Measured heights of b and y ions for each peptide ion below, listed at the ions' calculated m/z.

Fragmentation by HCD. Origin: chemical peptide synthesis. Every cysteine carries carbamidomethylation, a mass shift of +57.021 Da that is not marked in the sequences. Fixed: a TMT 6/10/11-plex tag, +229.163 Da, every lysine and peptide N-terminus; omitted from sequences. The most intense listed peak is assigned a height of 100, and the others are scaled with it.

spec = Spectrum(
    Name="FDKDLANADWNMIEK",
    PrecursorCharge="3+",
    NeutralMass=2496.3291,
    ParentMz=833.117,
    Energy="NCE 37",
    peakList={376.276: (62, "y(1)"), 377.239: (4, "b(1)"), 425.265: (3, "b(3)++"), 482.779: (69, "b(4)++"), 492.266: (17, "b(2)"), 505.318: (51, "y(2)"), 539.321: (13, "b(5)++"), 574.839: (17, "b(6)++"), 618.402: (35, "y(3)"), 631.861: (31, "b(7)++"), 667.379: (12, "b(8)++"), 724.893: (100, "b(9)++"), 749.443: (24, "y(4)"), 817.933: (13, "b(10)++"), 849.523: (2, "b(3)"), 863.486: (23, "y(5)"), 874.954: (37, "b(11)++"), 940.474: (8, "b(12)++"), 964.550: (10, "b(4)"), 1003.543: (4, "y(13)++"), 1049.565: (20, "y(6)"), 1061.538: (4, "b(14)++"), 1077.635: (5, "b(5)"), 1148.672: (6, "b(6)"), 1164.592: (8, "y(7)"), 1235.629: (6, "y(8)"), 1262.714: (3, "b(7)"), 1349.672: (5, "y(9)"), 1420.709: (3, "y(10)"), 1448.779: (8, "b(9)"), 1533.793: (4, "y(11)")}
)

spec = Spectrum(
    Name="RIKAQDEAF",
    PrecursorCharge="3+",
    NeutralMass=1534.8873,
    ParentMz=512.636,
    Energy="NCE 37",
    peakList={166.086: (62, "y(1)"), 193.639: (4, "b(1)++"), 237.123: (13, "y(2)"), 386.271: (4, "b(1)"), 428.810: (4, "b(3)++"), 464.329: (6, "b(4)++"), 528.358: (13, "b(5)++"), 585.872: (100, "b(6)++"), 650.393: (83, "b(7)++"), 685.911: (26, "b(8)++"), 1150.631: (2, "y(8)")}
)

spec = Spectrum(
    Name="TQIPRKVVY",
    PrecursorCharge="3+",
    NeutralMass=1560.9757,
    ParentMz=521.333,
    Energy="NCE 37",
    peakList={182.081: (9, "y(1)"), 281.150: (5, "y(2)"), 331.218: (14, "b(1)"), 413.261: (10, "b(5)++"), 459.276: (100, "b(2)"), 495.819: (16, "y(6)++"), 552.361: (10, "y(7)++"), 572.361: (50, "b(3)"), 591.890: (2, "b(6)++"), 616.390: (16, "y(8)++"), 641.424: (2, "b(7)++"), 737.476: (11, "y(4)"), 825.514: (6, "b(5)"), 990.630: (5, "y(6)")}
)

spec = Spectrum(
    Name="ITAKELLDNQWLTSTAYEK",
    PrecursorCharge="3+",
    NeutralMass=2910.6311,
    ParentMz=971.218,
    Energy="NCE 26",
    peakList={668.382: (50, "y(3)"), 671.921: (75, "b(8)++"), 739.419: (25, "y(4)"), 792.972: (50, "b(10)++"), 886.011: (50, "b(11)++"), 927.498: (25, "y(6)"), 942.553: (100, "b(12)++"), 993.077: (50, "b(13)++"), 1028.546: (50, "y(7)")}
)

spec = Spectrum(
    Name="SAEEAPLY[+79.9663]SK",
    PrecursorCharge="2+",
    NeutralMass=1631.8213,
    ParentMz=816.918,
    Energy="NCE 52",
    peakList={317.202: (88, "b(1)"), 376.276: (23, "y(1)"), 388.239: (58, "b(2)"), 463.308: (22, "y(2)"), 517.282: (100, "b(3)"), 646.325: (77, "b(4)"), 706.337: (5, "y(3)"), 717.362: (22, "b(5)"), 814.414: (5, "b(6)"), 819.422: (2, "y(4)"), 916.474: (3, "y(5)"), 927.498: (2, "b(7)")}
)

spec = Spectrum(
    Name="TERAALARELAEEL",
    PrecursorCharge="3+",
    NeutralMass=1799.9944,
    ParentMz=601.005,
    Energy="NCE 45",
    peakList={132.102: (100, "y(1)"), 261.145: (3, "y(2)"), 308.684: (62, "b(3)++"), 331.218: (33, "b(1)"), 344.203: (9, "b(4)++"), 379.722: (16, "b(5)++"), 436.264: (30, "b(6)++"), 460.260: (38, "b(2)"), 471.782: (28, "b(7)++"), 549.833: (8, "b(8)++"), 614.354: (9, "b(9)++"), 616.362: (3, "b(3)"), 670.896: (5, "b(10)++"), 671.378: (17, "y(12)++"), 687.399: (2, "b(4)"), 706.415: (3, "b(11)++"), 735.899: (3, "y(13)++"), 770.936: (3, "b(12)++"), 859.452: (3, "y(7)"), 871.520: (3, "b(6)"), 930.489: (9, "y(8)"), 942.557: (5, "b(7)"), 1043.573: (8, "y(9)"), 1114.610: (6, "y(10)"), 1185.647: (9, "y(11)"), 1341.749: (2, "y(12)")}
)

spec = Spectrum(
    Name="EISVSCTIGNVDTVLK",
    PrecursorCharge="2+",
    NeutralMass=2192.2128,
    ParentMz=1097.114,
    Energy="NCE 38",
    peakList={359.213: (100, "b(1)"), 376.276: (90, "y(1)"), 472.297: (51, "b(2)"), 489.360: (66, "y(2)"), 559.329: (78, "b(3)"), 588.428: (23, "y(3)"), 658.397: (44, "b(4)"), 689.476: (64, "y(4)"), 745.429: (28, "b(5)"), 804.503: (26, "y(5)"), 903.571: (11, "y(6)"), 905.460: (17, "b(6)"), 1006.508: (36, "b(7)"), 1074.636: (38, "y(8)"), 1119.592: (19, "b(8)"), 1176.613: (13, "b(9)"), 1187.720: (9, "y(9)"), 1288.767: (7, "y(10)"), 1290.656: (10, "b(10)"), 1389.724: (6, "b(11)"), 1448.798: (7, "y(11)"), 1504.751: (9, "b(12)"), 1535.830: (11, "y(12)")}
)